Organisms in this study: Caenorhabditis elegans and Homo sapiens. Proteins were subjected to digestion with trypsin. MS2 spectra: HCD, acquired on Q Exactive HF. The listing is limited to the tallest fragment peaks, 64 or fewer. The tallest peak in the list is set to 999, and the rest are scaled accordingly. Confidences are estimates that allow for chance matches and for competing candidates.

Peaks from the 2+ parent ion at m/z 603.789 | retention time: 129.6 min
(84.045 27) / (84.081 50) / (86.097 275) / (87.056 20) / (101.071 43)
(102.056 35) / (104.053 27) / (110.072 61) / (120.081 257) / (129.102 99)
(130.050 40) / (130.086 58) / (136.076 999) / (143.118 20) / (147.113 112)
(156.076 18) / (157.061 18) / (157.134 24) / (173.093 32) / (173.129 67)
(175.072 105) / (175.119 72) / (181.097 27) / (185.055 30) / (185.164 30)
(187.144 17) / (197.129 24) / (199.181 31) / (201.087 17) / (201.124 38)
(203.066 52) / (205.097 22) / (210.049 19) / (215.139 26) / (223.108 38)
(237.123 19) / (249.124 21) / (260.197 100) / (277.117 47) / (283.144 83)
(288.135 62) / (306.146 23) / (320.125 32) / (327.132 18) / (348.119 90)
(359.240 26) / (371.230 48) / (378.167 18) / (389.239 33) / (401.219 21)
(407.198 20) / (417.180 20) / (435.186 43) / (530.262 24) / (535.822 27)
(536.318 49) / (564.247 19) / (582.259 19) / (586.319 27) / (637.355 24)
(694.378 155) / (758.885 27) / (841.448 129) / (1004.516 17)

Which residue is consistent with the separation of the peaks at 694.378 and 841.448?
Peak-to-peak difference 147.070; matches phenylalanine (F), residue mass 147.068.

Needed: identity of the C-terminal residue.
Lysine [K].

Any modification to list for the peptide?
Negative.

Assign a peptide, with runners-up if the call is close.
DSYFGTFELK
Est. probability: 99%
Next best: nothing close

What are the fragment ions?
84.045: immonium E-H2O | 84.081: immonium K-NH3 | 86.097: immonium L/I | 102.056: immonium E | 120.081: immonium F | 129.102: y1-H2O+ | 130.086: y1-NH3+ | 136.076: immonium Y | 147.113: y1+ | 175.072: a2+ | 185.055: b2-H2O+ | 203.066: b2+ | 205.097: int(FG) | 249.124: int(TF) | 260.197: y2+ | 277.117: int(FE) | 288.135: int(FGT-H2O) | 306.146: int(FGT) | 348.119: b3-H2O+ | 371.230: y3-H2O+ | 378.167: int(TFE) | 389.239: y3+ | 435.186: int(GTFE) | 637.355: y5+ | 694.378: y6+ | 841.448: y7+ | 1004.516: y8+

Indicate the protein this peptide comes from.
K Homology domain-containing protein (ascc-1, A9Z1L6, Caenorhabditis elegans), residues 356 to 365.

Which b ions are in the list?
b2.

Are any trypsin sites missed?
None present.

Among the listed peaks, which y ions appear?
y1, y2, y3, y5, y6, y7 and y8.